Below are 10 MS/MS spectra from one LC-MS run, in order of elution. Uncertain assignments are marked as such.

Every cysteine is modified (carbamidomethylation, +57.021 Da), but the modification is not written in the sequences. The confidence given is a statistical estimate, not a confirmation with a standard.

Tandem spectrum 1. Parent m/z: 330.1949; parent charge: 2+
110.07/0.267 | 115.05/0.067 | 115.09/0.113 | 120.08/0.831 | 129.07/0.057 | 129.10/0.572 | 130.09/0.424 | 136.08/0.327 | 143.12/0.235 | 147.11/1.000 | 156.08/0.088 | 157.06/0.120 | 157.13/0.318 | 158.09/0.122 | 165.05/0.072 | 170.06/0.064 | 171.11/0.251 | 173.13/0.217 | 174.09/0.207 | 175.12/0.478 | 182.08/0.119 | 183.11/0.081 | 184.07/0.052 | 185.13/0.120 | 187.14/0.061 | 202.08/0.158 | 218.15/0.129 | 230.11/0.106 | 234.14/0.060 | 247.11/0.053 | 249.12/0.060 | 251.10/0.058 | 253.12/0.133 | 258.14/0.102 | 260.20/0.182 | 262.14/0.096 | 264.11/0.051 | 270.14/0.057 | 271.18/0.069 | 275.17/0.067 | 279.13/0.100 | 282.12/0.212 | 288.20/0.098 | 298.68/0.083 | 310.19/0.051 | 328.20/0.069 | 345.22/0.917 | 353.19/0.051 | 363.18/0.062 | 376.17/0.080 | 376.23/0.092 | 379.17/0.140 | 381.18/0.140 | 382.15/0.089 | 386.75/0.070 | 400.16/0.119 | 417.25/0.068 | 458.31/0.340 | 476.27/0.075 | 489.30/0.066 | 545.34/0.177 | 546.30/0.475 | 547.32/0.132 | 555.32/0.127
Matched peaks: no assignments
Suggested sequence: no peptide assigned
Observed mass: 658.375 Da

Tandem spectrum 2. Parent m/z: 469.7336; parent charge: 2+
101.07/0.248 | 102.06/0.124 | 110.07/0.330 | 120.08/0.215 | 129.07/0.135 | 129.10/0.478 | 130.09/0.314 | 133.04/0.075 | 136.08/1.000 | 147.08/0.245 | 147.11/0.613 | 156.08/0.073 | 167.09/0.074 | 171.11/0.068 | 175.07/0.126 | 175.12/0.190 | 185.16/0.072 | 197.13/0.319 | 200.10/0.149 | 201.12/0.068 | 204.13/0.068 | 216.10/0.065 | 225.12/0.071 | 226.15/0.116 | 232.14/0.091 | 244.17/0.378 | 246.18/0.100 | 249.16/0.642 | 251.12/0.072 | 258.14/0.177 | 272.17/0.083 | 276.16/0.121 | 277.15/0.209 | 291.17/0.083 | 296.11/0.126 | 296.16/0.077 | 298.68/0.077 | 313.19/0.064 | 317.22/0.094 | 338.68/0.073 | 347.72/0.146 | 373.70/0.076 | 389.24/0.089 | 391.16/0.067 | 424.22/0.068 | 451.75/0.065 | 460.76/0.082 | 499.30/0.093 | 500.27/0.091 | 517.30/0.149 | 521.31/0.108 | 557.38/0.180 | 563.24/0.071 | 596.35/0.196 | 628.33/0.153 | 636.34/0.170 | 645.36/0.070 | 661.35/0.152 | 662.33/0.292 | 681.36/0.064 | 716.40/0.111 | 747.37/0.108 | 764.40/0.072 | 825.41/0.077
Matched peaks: [(101.07, "Q immonium"), (120.08, "F immonium"), (129.10, "y1-H2O"), (130.09, "y1-NH3"), (147.08, "a2"), (147.11, "y1"), (175.07, "b2"), (246.18, "y2"), (317.22, "y3"), (373.70, "y7-H2O²⁺"), (521.31, "y5"), (636.34, "y6"), (747.37, "y7-NH3"), (764.40, "y7")]
Suggested sequence: SSQDGFAVK
Probability correct: 0.95
Other possibilities: none found
Modifications: none | Mass error: +2.3 ppm | Observed mass: 937.453 Da

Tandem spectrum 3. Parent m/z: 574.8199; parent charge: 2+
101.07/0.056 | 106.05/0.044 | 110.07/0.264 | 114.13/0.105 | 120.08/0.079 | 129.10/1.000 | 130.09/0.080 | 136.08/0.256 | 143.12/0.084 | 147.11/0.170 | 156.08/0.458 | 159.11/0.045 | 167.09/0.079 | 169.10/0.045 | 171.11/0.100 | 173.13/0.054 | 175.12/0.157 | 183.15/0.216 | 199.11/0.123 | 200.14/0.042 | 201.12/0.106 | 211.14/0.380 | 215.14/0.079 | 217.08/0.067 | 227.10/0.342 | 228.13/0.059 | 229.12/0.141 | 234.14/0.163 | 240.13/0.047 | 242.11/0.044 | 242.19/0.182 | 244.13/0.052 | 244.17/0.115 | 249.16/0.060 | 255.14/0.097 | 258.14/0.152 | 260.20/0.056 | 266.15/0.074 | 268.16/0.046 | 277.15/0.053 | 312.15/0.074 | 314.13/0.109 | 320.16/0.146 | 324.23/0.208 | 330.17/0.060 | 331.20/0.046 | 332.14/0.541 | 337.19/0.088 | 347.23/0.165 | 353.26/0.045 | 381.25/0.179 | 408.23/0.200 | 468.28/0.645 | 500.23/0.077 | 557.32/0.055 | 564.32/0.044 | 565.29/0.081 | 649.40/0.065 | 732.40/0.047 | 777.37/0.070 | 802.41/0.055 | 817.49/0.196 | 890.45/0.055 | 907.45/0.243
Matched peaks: no assignments
Suggested sequence: none found
Observed mass: 1147.625 Da

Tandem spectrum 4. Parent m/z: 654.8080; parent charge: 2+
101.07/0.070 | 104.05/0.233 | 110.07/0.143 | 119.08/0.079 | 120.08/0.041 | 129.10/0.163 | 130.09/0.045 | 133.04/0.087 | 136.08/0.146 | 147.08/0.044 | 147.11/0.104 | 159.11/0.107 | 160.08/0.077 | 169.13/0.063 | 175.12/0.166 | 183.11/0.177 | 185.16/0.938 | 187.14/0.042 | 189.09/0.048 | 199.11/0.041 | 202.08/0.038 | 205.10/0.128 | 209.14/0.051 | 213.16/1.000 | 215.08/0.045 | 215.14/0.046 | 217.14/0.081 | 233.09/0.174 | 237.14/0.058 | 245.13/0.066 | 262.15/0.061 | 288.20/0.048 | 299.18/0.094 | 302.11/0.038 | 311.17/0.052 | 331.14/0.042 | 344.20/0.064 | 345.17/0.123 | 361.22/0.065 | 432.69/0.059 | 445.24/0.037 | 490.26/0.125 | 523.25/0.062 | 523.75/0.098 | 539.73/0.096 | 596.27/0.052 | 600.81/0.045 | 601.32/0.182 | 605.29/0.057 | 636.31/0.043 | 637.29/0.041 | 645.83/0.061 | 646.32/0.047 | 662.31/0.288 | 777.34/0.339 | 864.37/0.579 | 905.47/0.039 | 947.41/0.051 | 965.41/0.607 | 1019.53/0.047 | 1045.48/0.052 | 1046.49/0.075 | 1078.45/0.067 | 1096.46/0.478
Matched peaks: no assignments
Suggested sequence: no peptide assigned
Observed mass: 1307.601 Da

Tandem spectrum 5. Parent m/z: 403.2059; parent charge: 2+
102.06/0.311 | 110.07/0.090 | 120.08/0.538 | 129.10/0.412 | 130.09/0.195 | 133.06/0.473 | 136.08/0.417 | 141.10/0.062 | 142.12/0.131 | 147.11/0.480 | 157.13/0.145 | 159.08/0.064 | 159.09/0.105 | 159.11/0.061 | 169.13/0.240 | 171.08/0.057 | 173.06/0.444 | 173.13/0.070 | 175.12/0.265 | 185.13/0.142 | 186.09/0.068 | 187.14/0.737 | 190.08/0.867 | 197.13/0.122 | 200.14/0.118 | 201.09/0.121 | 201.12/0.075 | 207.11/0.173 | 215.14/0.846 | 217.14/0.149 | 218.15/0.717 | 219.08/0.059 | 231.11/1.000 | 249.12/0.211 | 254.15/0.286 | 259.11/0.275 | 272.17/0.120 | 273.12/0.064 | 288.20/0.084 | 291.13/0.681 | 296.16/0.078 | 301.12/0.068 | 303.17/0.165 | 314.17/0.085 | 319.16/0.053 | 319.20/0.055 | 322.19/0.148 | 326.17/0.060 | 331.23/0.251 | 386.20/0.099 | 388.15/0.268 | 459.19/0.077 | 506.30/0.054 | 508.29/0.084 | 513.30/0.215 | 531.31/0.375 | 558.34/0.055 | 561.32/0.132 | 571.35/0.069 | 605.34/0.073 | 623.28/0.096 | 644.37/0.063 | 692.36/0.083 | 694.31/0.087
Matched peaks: [(129.10, "y1-H2O"), (130.09, "y1-NH3"), (147.11, "y1"), (159.08, "b2"), (200.14, "y2-H2O"), (201.12, "y2-NH3"), (218.15, "y2"), (331.23, "y3"), (388.15, "b4")]
Suggested sequence: TGDNSLAK
Probability correct: 0.75
Other possibilities: none found
Observed mass: 804.397 Da

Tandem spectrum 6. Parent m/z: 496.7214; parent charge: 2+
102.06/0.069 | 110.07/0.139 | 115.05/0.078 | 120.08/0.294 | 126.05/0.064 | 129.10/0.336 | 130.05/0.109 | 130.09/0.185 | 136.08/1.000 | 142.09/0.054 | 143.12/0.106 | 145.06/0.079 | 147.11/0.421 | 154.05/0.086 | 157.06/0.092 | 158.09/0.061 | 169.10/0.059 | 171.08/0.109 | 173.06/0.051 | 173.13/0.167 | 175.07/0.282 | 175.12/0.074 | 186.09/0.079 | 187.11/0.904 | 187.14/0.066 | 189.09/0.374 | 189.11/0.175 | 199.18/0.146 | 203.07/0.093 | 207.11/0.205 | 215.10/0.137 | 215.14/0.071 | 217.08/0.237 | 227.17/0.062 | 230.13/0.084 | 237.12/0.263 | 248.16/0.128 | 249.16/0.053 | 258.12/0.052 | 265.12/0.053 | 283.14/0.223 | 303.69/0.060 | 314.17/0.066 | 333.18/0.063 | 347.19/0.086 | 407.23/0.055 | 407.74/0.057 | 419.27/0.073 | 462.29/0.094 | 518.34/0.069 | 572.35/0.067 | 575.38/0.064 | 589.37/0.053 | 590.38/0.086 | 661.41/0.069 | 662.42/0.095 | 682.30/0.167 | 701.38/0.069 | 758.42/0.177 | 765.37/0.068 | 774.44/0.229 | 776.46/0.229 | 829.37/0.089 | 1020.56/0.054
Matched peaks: [(102.06, "E immonium"), (120.08, "F immonium"), (129.10, "y1-H2O"), (130.09, "y1-NH3"), (136.08, "Y immonium"), (147.11, "y1"), (283.14, "a2"), (333.18, "y3"), (682.30, "y6"), (829.37, "y7")]
Suggested sequence: YFAYDGEK
Probability correct: 0.75
Other possibilities: none found
Observed mass: 991.428 Da

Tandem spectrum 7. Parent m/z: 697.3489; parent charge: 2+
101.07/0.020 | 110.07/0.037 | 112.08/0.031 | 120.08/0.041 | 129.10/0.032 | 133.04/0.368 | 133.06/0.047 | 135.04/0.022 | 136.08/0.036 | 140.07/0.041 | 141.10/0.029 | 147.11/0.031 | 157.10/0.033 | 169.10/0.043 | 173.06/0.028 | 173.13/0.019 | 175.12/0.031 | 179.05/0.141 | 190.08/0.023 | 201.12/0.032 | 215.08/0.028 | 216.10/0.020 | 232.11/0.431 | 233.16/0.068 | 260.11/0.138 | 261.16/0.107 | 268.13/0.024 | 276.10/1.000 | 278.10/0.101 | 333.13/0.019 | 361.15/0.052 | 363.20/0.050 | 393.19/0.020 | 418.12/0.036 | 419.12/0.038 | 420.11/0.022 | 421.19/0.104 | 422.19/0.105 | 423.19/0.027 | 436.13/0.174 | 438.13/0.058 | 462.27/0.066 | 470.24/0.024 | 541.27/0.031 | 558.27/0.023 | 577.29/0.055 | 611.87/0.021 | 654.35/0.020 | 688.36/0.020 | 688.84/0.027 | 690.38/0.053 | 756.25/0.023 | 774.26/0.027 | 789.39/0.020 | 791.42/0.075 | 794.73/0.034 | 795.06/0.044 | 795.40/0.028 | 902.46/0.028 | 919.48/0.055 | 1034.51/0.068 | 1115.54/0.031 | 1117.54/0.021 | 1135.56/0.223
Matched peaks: no assignments
Suggested sequence: none found
Observed mass: 1392.683 Da

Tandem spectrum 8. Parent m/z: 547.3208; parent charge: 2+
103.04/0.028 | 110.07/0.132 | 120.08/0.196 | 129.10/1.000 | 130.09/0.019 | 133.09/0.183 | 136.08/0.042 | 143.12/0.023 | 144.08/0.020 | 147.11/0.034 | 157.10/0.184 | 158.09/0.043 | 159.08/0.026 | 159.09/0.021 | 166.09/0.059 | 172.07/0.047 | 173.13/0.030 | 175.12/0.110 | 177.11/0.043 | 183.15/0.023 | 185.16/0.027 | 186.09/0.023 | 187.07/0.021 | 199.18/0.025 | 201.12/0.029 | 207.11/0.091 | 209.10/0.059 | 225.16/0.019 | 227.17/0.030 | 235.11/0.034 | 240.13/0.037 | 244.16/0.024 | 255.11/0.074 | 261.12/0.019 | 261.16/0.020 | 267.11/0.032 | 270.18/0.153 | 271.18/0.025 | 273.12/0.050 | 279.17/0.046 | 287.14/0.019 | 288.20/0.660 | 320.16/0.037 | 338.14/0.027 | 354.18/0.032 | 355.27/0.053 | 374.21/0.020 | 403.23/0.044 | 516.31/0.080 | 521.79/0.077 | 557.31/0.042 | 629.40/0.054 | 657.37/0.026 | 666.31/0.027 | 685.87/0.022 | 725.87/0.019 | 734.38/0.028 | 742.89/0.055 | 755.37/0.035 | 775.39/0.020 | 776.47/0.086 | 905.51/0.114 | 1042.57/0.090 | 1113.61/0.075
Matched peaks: no assignments
Suggested sequence: unknown
Observed mass: 1092.627 Da
Part of the spectrum fits: GVNGTVAHEFIIDLR/3 at m/z 547.63, with b2 157.10, y1 175.12, y2 288.20, y3 403.23, y4 516.31, y5 629.40, y6 776.47, y7 905.51, y8 1042.57, y9 1113.61

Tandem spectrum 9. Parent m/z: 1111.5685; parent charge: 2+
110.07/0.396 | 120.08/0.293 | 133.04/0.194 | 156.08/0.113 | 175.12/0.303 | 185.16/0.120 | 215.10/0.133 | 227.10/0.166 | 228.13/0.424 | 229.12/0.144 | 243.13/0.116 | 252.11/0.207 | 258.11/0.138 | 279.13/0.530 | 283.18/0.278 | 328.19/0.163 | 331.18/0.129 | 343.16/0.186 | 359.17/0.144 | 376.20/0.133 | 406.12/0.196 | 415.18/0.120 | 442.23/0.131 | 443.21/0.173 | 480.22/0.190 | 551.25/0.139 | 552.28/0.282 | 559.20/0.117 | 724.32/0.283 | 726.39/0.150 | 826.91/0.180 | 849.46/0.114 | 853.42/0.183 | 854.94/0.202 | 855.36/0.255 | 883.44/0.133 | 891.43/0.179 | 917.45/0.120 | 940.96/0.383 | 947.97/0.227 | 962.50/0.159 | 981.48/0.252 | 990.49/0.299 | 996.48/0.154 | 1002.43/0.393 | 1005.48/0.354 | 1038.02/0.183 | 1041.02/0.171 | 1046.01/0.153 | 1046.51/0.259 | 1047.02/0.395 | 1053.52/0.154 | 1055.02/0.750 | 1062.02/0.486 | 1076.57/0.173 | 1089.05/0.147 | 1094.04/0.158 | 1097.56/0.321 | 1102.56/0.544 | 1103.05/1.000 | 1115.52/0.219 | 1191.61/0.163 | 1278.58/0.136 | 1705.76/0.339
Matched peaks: no assignments
Suggested sequence: none found
Observed mass: 2221.122 Da

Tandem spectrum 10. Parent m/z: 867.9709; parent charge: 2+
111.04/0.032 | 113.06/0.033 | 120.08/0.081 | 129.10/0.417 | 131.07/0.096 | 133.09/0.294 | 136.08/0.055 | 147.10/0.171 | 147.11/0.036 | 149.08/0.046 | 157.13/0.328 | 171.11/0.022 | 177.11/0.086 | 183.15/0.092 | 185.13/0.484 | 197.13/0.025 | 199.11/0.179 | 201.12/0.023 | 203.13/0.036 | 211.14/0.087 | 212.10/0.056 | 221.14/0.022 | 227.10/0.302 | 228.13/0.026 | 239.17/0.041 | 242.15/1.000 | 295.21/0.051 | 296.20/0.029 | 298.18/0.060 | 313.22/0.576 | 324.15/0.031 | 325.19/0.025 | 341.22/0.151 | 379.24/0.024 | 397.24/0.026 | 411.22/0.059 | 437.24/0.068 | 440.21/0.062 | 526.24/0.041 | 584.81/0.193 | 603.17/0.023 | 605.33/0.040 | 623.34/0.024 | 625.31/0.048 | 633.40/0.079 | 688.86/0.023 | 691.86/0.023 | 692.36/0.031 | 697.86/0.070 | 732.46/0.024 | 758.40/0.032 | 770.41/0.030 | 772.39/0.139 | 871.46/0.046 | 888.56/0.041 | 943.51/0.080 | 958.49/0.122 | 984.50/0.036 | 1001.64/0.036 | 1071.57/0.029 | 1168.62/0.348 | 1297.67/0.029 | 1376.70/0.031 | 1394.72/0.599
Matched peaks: no assignments
Suggested sequence: no confident match
Observed mass: 1733.927 Da

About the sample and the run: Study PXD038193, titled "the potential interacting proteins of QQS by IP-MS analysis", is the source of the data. Material from Arabidopsis thaliana was analysed. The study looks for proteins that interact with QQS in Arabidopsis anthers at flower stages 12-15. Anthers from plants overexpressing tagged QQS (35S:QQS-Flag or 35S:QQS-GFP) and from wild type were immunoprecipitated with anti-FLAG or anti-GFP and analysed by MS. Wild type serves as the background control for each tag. Anthers at flower stages 12-15 were collected; proteins were immunoprecipitated via the FLAG or GFP tag and analysed by LC-MS/MS on an LTQ instrument. The sample: material: anthers; time: flower stage 12-15; genotype: wild type; extract: anti-FLAG immunoprecipitation. Cleaved with trypsin. Instrument = LTQ; fragmentation = HCD.